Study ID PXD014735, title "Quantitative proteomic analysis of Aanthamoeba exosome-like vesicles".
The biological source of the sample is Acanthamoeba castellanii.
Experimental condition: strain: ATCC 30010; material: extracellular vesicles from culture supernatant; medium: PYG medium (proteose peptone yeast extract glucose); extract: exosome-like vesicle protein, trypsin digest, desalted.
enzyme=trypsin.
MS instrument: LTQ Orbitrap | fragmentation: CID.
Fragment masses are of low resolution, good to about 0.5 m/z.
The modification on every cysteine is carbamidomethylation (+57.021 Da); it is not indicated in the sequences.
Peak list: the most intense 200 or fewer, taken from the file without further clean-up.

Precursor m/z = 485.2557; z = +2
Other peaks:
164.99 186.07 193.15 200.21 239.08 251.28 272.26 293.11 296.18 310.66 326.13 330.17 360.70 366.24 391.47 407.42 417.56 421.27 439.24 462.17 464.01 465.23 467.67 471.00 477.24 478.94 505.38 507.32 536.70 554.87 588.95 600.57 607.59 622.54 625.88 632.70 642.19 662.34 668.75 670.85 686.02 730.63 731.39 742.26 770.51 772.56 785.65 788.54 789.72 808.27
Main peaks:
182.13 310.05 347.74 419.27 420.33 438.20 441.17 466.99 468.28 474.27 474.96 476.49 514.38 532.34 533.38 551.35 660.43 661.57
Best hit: LSFALQAGY - 0.99
Modified residues: none
Formula: C46H68N10O13
Calculated mass: 968.4967 Da
Precursor mass error: +0.1 ppm
Share of listed intensity explained: 59%
Protein match: Chorismate mutase, putative (ACA1_069820, L8HDT6)
Position in protein: 114-122
Neutral mass: 968.497 Da
Cleavage: one end was not made by the enzyme
Annotation:
182.13	y1+
239.08	y2+
310.05	y3+
330.17	b3-H2O+
419.27	b4+
438.20	y4+
439.24	y4+ isotope
476.49	precursor-H2O++
514.38	b5-H2O+
532.34	b5+
533.38	b5+ isotope
551.35	y5+
660.43	b6+
661.57	b6+ isotope
731.39	b7+
770.51	b8-H2O+
788.54	b8+